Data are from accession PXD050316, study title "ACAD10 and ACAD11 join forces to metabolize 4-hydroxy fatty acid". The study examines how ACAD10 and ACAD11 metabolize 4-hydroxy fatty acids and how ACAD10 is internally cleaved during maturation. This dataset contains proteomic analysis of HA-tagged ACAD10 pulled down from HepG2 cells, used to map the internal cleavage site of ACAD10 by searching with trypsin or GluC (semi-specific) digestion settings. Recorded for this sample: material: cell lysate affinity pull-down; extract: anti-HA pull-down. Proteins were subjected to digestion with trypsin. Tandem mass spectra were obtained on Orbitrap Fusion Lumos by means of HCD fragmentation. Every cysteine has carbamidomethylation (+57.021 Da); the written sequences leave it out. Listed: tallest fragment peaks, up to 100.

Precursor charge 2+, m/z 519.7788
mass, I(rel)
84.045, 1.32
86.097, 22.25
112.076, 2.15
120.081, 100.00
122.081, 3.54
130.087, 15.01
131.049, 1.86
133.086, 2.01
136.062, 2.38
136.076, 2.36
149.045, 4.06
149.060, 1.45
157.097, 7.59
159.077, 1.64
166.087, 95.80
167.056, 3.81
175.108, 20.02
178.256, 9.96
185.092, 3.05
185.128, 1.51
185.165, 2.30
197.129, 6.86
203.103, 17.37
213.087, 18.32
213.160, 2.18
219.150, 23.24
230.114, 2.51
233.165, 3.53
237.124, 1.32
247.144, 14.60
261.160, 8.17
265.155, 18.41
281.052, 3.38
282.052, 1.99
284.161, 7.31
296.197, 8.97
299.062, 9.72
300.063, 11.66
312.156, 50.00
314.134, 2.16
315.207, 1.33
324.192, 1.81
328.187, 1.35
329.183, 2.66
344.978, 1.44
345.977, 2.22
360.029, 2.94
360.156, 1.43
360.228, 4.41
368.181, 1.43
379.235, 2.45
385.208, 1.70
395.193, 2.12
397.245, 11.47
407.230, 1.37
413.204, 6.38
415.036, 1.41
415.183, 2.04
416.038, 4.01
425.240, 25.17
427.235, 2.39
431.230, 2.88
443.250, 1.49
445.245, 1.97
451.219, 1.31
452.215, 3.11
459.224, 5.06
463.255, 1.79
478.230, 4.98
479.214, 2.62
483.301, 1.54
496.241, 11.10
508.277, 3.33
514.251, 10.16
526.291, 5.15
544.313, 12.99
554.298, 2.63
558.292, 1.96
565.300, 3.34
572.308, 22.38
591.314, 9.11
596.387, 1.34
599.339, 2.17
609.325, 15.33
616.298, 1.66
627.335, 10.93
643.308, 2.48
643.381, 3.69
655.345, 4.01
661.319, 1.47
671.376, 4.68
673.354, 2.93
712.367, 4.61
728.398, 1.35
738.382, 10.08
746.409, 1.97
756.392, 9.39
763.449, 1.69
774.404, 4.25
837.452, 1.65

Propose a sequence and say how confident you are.
TTPDVIFVF [0.99]

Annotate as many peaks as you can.
86.097 (L/I immonium) | 120.081 (F immonium) | 166.087 (y1) | 175.108 (a2) | 185.092 (b2-H2O) | 185.165 (VI-CO internal) | 203.103 (b2) | 213.087 (PD internal) | 213.160 (VI internal) | 233.165 (IF-CO internal) | 247.144 (y2-H2O) | 261.160 (IF internal) | 265.155 (y2) | 312.156 (PDV internal) | 314.134 (TPD internal) | 328.187 (DVI internal) | 360.228 (VIF internal) | 413.204 (TPDV internal) | 415.183 (b4) | 425.240 (PDVI internal) | 496.241 (b5-H2O) | 514.251 (b5) | 572.308 (PDVIF internal) | 599.339 (a6) | 609.325 (b6-H2O) | 627.335 (b6) | 671.376 (PDVIFV internal) | 746.409 (a7) | 756.392 (b7-H2O) | 774.404 (b7)

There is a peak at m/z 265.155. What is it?
Ion y2 is the peak at m/z 265.155: the last 2 residues (VF), charge 1+.

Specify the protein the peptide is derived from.
Small ribosomal subunit protein eS24 (RPS24, P62847), residues 50 to 58.

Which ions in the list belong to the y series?
y1 and y2.

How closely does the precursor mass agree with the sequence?
Taking 519.7790 as the calculated m/z, the error equals -0.3 ppm.